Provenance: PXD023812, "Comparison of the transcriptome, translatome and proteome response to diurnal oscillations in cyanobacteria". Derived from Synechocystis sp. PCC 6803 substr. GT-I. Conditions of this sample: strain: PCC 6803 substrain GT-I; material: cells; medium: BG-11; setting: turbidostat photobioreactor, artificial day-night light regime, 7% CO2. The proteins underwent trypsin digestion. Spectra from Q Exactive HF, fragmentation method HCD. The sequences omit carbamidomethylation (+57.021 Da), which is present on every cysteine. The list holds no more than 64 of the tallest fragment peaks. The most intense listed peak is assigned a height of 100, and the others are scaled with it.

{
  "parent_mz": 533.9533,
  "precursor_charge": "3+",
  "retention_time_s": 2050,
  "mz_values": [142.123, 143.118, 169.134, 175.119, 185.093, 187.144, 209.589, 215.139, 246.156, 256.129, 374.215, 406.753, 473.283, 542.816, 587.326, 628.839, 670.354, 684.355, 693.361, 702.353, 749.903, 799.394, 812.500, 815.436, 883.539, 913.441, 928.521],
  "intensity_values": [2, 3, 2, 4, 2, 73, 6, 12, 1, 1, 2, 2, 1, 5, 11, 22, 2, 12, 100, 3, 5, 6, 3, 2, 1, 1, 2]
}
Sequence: TIEGDRLLDNVQAR 0.99
Chemical formula: C66H114N22O24
Calculated monoisotopic mass: 1598.8376 Da
Precursor error: +0.3 ppm
Share of listed intensity explained: 85%
Bonds covered: 12 of 13
Neutral mass: 1598.838 Da
Order not shown by the fragments: G4-D5
Explained peaks: 175.119 [y1] | 187.144 [a2] | 215.139 [b2] | 246.156 [y2] | 374.215 [y3] | 473.283 [y4] | 542.816 [y9^2] | 587.326 [y5] | 628.839 [y11^2] | 693.361 [y12^2] | 702.353 [y6] | 749.903 [y13^2] | 815.436 [y7] | 928.521 [y8]